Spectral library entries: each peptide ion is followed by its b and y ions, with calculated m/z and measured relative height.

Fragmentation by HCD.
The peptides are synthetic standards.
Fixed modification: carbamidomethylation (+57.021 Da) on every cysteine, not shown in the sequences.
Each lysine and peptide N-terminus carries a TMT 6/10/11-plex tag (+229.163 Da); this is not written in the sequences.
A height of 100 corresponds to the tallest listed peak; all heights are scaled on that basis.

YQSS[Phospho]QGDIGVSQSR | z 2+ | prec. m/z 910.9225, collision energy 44
175.12,74% y1;
262.15,14% y2;
390.21,7% y3;
393.23,100% b1;
477.24,18% y4;
521.29,71% b2;
608.32,11% b3;
633.33,21% y6;
746.42,91% y7;
861.44,6% y8;
918.46,8% y9;
1046.52,7% y10

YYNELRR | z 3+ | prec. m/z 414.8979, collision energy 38
166.11,4% y2++;
175.12,93% y1;
222.66,88% y3++;
287.18,2% y4++;
331.22,4% y2;
344.20,6% y5++;
393.23,100% b1;
425.73,25% y6++;
444.30,6% y3;
556.30,50% b2;
670.34,42% b3;
687.39,3% y5;
799.38,16% b4;
850.45,3% y6;
912.47,3% b5

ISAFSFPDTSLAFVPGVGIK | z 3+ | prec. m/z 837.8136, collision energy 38
343.25,2% b1;
376.28,26% y1;
400.27,16% y6++;
430.29,2% b2;
489.36,8% y2;
501.32,8% b3;
546.38,34% y3;
645.45,8% y4;
648.39,13% b4;
702.47,13% y5;
735.42,21% b5;
799.52,100% y6;
882.49,67% b6;
898.59,7% y7;
1045.66,5% y8;
1094.57,8% b8;
1116.70,2% y9;
1195.62,3% b9;
1282.65,6% b10;
1395.74,2% b11;
1466.77,3% b12

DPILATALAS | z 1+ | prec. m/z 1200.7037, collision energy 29
345.20,51% b1;
442.25,4% b2;
555.33,38% b3;
646.38,1% y7;
668.42,62% b4;
739.46,70% b5;
840.50,53% b6;
856.51,8% y9;
911.54,82% b7;
1024.62,100% b8;
1095.66,79% b9

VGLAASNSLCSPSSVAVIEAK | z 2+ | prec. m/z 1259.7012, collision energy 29
329.24,44% b1;
376.28,74% y1;
386.26,22% b2;
447.31,88% y2;
499.34,48% b3;
570.38,59% b4;
576.36,81% y3;
641.42,57% b5;
689.44,76% y4;
728.45,35% b6;
788.51,39% y5;
842.49,37% b7;
859.55,76% y6;
929.53,40% b8;
958.61,15% y7;
1042.61,52% b9;
1045.65,14% y8;
1095.59,5% y20++;
1132.68,7% y9;
1202.64,65% b10;
1229.73,100% y10;
1289.67,80% b11;
1316.76,54% y11;
1473.76,12% b13;
1476.79,54% y12;
1560.79,9% b14;
1589.88,17% y13;
1659.86,25% b15;
1676.91,26% y14;
1730.89,20% b16;
1790.95,17% y15;
1829.96,28% b17;
1877.98,23% y16;
1943.05,19% b18;
1949.02,20% y17

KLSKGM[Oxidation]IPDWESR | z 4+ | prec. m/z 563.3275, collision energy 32
175.12,18% y1;
262.15,92% y2;
294.22,10% b1++;
350.76,6% b2++;
382.27,5% b4+++;
391.19,3% y3;
394.28,3% b3++;
395.18,14% y6++;
401.28,4% b5+++;
450.29,28% b6+++;
487.99,33% b7+++;
558.68,100% b9+++;
577.27,76% y4;
620.71,17% b10+++;
663.72,59% b11+++;
674.93,9% b6++;
692.30,9% y5;
692.73,10% b12+++;
731.48,11% b7++;
775.90,3% y11++;
789.35,45% y6;
832.44,4% y12++;
837.52,4% b9++;
902.44,4% y7;
930.55,4% b10++

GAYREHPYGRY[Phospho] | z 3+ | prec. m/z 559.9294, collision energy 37
262.05,5% y1;
339.20,27% b4++;
358.23,9% b2;
368.15,19% y5++;
403.72,20% b5++;
436.68,5% y6++;
472.25,69% b6++;
475.17,16% y3;
520.78,9% b7++;
521.29,14% b3;
602.31,17% b8++;
630.82,20% b9++;
638.23,17% y4;
696.30,4% y10++;
735.29,100% y5;
872.35,11% y6;
943.49,4% b6

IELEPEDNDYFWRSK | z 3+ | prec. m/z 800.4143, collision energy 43
310.21,2% y3++;
343.25,48% b1;
376.28,23% y1;
403.25,4% y4++;
463.31,45% y2;
472.30,100% b2;
476.78,4% y5++;
558.31,30% y6++;
585.38,36% b3;
615.83,2% y7++;
619.41,3% y3;
672.85,8% y8++;
714.42,49% b4;
730.36,2% y9++;
805.49,3% y4;
811.48,1% b5;
843.41,7% y11++;
940.52,3% b6;
952.56,3% y5;
1055.55,4% b7;
1115.62,8% y6;
1284.62,4% b9;
1344.69,2% y8;
1685.81,1% y11

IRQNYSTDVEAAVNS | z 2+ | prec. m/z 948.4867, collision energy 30
220.09,8% y2;
319.16,3% y3;
343.25,2% b1;
390.20,1% y4;
590.28,1% y6;
604.32,34% b8++;
653.85,8% b9++;
718.37,44% b10++;
753.89,75% b11++;
789.41,100% b12++;
838.94,31% b13++;
895.97,23% b14++;
904.52,1% b5;
1207.63,6% b8;
1306.70,2% b9;
1435.74,3% b10;
1506.78,2% b11;
1577.81,2% b12